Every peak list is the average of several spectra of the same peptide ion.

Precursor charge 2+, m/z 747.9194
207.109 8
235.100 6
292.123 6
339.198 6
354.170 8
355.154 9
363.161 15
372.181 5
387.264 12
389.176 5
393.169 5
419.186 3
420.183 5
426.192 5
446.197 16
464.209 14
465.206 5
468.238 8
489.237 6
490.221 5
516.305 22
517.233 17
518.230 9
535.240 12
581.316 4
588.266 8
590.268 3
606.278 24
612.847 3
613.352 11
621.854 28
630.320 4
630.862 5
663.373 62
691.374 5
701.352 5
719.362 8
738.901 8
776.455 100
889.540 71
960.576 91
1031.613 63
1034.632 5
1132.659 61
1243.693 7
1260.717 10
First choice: AYQTAAILFEVLR, probability 99%
Modified residues: none; Chemical formula: C70H111N17O19; Calculated monoisotopic mass: 1493.8242 Da; Intensity explained: 89%; Bond coverage: 9 of 12
Fragment matches: 207.109 -> a2 | 235.100 -> b2 | 292.123 -> int YQ | 363.161 -> b3 | 372.181 -> int QTAA | 387.264 -> y3 | 393.169 -> int YQT | 446.197 -> b4-H2O | 464.209 -> b4 | 465.206 -> b4 13C | 516.305 -> y4 | 517.233 -> b5-H2O | 518.230 -> b5-H2O 13C | 535.240 -> b5 | 588.266 -> b6-H2O | 606.278 -> b6 | 621.854 -> y11-H2O(2+) | 630.862 -> y11(2+) | 663.373 -> y5 | 691.374 -> a7 | 701.352 -> b7-H2O | 719.362 -> b7 | 738.901 -> p-H2O(2+) | 776.455 -> y6 | 889.540 -> y7 | 960.576 -> y8 | 1031.613 -> y9 | 1132.659 -> y10 | 1243.693 -> y11-NH3 | 1260.717 -> y11

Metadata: Species sampled: Zea mays. The spectra were recorded with CID fragmentation.